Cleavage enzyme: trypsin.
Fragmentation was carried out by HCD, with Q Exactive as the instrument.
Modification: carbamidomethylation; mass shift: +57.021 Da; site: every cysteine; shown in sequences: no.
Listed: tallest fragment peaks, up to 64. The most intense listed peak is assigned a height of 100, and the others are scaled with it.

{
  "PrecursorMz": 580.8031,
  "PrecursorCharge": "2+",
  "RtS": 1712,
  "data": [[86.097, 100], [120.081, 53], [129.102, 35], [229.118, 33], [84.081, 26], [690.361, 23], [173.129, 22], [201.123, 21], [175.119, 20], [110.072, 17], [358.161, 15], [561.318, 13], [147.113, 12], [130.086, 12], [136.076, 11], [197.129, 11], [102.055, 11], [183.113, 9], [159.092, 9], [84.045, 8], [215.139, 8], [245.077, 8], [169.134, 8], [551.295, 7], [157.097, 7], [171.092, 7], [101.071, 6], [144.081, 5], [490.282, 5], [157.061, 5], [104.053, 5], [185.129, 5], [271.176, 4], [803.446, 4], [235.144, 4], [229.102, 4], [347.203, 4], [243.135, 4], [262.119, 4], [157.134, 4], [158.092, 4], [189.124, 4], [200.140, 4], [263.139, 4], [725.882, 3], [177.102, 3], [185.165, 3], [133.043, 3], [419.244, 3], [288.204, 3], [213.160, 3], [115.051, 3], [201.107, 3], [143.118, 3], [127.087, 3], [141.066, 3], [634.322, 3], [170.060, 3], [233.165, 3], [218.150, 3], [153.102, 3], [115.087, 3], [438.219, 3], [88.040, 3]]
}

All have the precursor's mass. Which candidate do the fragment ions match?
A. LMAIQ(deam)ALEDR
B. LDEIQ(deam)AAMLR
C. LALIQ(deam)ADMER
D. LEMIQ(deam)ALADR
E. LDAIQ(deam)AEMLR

LDEIQ(deam)AAMLR, choice B. b and y ions matched in the spectrum: 1 for A, 9 for B, 2 for C, 2 for D and 4 for E.

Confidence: 0.99
What each peak is: 175.119 [y1], 288.204 [y2], 419.244 [y3], 490.282 [y4], 561.318 [y5], 690.361 [y6], 803.446 [y7], 229.118 [b2], 358.161 [b3], 158.092 [y1-NH3], 271.176 [y2-NH3], 201.123 [a2], 84.045 [immonium E-H2O], 86.097 [immonium L/I], 88.040 [immonium D], 102.055 [immonium E], 104.053 [immonium M]